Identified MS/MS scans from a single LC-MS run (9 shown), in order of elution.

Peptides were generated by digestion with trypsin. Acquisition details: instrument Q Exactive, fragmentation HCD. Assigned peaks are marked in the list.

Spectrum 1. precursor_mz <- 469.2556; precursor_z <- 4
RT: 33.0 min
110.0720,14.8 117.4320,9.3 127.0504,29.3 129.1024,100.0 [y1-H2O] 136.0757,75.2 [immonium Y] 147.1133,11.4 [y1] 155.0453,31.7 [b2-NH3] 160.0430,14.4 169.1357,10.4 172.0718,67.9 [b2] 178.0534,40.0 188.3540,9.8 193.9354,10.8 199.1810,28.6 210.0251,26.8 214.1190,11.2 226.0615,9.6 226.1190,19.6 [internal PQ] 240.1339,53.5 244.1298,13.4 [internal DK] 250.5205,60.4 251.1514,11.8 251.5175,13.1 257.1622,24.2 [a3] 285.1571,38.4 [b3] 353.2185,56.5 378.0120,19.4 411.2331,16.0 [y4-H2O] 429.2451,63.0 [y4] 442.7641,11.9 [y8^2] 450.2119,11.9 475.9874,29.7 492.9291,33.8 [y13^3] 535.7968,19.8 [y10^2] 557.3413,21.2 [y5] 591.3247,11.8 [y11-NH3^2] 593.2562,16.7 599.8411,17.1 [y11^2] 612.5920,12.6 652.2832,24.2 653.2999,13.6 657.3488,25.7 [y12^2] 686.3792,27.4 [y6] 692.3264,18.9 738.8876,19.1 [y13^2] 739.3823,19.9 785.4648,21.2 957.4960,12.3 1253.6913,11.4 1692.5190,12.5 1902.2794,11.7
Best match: GNLIYDKGEVVEKPQGK
ID confidence: 99%
Monoisotopic mass: 1872.9945 Da
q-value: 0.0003

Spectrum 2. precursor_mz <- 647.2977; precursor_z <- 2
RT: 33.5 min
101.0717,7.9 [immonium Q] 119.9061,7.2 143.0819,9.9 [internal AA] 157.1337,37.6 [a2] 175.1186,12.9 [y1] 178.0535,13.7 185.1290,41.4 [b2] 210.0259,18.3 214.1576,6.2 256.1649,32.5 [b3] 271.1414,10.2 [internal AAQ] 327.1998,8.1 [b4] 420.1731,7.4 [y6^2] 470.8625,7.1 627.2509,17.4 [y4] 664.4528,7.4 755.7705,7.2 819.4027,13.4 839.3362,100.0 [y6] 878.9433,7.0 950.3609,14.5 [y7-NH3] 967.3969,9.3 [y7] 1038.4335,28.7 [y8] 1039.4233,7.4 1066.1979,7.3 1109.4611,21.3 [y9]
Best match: ALAAQPDC[Carbamidomethyl]YER
ID confidence: 99%
Monoisotopic mass: 1292.5819 Da
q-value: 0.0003

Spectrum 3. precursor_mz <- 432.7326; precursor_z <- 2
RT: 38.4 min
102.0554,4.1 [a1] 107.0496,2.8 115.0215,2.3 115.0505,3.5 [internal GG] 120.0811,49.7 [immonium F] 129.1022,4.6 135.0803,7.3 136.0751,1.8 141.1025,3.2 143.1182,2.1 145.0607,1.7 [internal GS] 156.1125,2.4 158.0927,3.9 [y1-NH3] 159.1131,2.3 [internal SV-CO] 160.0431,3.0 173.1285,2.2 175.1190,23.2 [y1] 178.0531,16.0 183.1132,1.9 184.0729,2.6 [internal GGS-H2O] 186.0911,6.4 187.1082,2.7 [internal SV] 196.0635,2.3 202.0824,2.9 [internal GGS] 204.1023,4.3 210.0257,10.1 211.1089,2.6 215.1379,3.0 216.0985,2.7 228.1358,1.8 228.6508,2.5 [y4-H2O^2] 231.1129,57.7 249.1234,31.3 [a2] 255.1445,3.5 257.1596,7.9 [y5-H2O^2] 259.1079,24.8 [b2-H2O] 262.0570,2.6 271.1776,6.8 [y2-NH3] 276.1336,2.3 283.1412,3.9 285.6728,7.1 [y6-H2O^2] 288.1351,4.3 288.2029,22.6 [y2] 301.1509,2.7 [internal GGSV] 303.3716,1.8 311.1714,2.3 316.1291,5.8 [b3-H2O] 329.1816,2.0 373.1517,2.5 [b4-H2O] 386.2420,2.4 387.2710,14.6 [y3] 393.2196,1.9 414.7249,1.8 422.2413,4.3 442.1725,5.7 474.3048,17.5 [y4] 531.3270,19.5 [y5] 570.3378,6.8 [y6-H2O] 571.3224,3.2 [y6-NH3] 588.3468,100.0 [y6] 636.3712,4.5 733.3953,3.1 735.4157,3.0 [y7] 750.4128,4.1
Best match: EFGGSVLR
ID confidence: 99%
Monoisotopic mass: 863.4501 Da
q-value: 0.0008

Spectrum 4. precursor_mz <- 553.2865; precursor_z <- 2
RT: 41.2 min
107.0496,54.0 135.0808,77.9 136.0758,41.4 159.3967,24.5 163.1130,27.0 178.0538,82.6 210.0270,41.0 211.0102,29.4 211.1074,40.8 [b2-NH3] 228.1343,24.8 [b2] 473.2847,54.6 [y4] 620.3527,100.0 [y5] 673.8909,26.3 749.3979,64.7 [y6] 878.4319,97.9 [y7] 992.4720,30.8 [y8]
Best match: LNEEFANLR
ID confidence: 99%
Monoisotopic mass: 1104.5564 Da
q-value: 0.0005

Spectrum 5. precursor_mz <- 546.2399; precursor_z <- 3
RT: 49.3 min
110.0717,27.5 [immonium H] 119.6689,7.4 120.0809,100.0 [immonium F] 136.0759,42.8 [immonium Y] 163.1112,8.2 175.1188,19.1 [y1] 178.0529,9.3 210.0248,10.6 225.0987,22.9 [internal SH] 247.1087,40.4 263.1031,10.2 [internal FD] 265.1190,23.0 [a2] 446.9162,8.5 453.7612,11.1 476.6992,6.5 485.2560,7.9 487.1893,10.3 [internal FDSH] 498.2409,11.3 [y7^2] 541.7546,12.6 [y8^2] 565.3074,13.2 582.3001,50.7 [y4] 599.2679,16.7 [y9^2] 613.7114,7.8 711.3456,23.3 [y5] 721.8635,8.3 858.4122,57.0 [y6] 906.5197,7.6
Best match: EYFDSHFEPFYR
ID confidence: 99%
Monoisotopic mass: 1635.6994 Da
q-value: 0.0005

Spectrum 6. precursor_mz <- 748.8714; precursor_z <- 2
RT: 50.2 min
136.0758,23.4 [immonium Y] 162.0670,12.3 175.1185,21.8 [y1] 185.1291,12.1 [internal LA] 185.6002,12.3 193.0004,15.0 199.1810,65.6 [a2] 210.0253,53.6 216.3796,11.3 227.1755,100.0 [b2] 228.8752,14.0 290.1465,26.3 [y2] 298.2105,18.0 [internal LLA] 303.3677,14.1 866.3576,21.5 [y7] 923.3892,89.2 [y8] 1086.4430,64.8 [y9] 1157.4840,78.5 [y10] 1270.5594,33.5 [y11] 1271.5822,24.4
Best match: LLLAYGGQEFDDR
ID confidence: 99%
Monoisotopic mass: 1495.7307 Da
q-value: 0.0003

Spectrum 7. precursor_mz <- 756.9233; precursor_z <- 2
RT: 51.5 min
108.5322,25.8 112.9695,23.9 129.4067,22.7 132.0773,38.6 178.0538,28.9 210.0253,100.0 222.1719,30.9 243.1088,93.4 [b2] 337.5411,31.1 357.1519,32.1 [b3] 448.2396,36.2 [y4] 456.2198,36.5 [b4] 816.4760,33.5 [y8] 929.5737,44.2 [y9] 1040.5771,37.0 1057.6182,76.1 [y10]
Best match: NQNVQLLAALETAK
ID confidence: 90%
Monoisotopic mass: 1511.8308 Da
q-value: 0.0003

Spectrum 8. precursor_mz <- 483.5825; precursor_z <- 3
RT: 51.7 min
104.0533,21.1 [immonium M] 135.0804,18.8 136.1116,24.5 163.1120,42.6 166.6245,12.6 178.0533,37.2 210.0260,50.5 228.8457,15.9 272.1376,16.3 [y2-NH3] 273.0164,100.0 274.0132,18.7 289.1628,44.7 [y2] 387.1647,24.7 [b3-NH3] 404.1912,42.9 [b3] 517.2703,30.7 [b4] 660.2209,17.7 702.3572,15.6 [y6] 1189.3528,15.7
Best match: QFQIVMNALDNR
ID confidence: 90%
Monoisotopic mass: 1447.7242 Da
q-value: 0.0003

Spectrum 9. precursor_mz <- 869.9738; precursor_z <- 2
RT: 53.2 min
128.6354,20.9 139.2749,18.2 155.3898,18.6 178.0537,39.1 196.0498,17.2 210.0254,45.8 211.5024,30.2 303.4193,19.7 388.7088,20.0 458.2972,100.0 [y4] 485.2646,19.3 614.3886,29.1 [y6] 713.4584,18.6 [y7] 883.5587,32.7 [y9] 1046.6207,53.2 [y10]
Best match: YGGTNTVYGIVGVPTLK
ID confidence: 90%
Monoisotopic mass: 1737.9301 Da
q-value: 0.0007